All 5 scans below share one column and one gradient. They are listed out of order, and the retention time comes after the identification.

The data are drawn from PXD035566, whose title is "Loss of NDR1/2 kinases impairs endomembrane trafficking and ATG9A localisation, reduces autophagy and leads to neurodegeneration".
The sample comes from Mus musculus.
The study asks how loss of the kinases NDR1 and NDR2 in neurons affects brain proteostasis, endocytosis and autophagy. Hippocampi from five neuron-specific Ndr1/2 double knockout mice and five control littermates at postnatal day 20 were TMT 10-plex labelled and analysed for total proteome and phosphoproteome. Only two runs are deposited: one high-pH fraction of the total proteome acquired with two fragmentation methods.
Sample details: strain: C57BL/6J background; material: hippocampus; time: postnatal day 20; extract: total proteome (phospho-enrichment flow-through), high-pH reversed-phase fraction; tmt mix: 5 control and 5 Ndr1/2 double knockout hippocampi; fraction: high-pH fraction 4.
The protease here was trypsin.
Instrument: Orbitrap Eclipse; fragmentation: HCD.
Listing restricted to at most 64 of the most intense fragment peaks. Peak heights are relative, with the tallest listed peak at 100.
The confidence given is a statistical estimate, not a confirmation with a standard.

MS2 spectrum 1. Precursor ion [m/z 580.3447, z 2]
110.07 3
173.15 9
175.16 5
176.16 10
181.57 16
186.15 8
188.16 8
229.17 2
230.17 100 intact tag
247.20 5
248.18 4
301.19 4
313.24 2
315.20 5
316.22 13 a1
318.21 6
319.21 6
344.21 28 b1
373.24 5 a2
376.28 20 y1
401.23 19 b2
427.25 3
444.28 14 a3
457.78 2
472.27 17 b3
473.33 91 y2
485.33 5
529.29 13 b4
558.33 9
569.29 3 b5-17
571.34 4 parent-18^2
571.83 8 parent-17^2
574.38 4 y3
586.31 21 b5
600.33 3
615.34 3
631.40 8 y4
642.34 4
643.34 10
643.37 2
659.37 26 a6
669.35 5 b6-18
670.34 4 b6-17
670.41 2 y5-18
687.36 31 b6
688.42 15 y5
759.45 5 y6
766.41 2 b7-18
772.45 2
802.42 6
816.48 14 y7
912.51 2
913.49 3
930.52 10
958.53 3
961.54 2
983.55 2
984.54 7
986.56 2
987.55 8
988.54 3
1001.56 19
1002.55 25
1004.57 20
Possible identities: {"(+229.16)-NGAGGTPK(+229.16)": "confident"}
tR = 25.9 min

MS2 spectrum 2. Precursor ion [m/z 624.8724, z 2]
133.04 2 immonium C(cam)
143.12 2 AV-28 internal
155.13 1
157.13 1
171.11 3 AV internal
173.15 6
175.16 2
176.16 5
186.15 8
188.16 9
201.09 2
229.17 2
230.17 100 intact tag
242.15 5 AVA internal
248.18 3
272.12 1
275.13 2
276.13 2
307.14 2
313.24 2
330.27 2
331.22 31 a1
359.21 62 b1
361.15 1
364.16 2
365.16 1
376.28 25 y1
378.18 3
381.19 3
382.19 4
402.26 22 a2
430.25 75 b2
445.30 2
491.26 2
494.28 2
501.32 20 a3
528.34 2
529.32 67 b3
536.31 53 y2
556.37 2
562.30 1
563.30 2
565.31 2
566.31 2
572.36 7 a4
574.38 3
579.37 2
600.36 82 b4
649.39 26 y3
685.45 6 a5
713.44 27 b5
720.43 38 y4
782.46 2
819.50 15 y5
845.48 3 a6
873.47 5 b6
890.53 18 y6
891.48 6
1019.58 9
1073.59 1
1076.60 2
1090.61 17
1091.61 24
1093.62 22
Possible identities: {"(+229.16)-EAVAIC(+57.02)K(+229.16)": "confident"}
tR = 54.4 min

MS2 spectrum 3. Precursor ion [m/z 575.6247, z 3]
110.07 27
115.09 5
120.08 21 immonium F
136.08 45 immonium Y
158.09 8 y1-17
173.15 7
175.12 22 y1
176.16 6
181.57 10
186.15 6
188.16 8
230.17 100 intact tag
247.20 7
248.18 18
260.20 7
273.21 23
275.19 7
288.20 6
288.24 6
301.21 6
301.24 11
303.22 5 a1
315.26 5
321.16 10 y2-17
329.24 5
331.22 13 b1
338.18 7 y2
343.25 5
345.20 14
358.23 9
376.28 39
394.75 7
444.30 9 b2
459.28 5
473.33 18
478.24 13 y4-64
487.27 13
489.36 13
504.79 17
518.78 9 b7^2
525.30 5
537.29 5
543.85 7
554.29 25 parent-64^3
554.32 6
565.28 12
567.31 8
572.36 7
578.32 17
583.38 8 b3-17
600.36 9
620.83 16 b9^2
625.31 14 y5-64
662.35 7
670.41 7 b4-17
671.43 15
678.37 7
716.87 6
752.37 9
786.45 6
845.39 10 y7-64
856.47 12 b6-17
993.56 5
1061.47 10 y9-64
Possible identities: {"(+229.16)-TIRSEGYFGM(+15.99)YR": "confident"}
tR = 56.9 min

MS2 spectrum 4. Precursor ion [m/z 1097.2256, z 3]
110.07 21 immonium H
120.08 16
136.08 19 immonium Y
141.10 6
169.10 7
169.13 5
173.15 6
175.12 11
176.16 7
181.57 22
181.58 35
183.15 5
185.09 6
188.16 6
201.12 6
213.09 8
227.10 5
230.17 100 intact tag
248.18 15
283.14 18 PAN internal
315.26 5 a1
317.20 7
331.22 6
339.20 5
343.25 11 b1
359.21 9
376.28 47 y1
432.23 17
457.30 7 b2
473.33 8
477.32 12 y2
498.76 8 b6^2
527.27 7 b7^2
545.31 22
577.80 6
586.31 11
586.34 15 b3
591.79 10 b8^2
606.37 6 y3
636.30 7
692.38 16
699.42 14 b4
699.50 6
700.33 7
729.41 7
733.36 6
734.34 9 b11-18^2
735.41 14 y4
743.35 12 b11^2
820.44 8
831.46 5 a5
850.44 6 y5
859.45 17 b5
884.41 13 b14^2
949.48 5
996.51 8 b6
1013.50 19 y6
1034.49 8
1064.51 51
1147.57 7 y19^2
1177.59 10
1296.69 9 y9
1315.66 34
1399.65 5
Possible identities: {"(+229.16)-LNELC(+57.02)HGESESPANLLGLIYDEETK(+229.16)": "confident"}
tR = 148.2 min

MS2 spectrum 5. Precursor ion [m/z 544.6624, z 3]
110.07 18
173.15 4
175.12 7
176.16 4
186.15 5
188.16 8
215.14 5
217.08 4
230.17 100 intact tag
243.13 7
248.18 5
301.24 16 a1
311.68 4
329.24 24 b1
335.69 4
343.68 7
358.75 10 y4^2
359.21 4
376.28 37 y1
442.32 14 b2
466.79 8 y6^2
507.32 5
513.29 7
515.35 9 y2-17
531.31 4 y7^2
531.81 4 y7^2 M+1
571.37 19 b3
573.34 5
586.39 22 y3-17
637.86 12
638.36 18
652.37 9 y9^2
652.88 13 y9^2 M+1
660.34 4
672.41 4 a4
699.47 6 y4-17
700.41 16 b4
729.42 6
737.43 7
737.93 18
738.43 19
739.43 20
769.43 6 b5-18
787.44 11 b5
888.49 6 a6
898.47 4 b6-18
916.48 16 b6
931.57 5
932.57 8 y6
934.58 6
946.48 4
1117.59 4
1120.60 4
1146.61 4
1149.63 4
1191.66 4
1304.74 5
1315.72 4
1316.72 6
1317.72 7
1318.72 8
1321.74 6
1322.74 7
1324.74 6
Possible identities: {"(+229.16)-VLEESELARK(+229.16)": "confident"}
tR = 63.2 min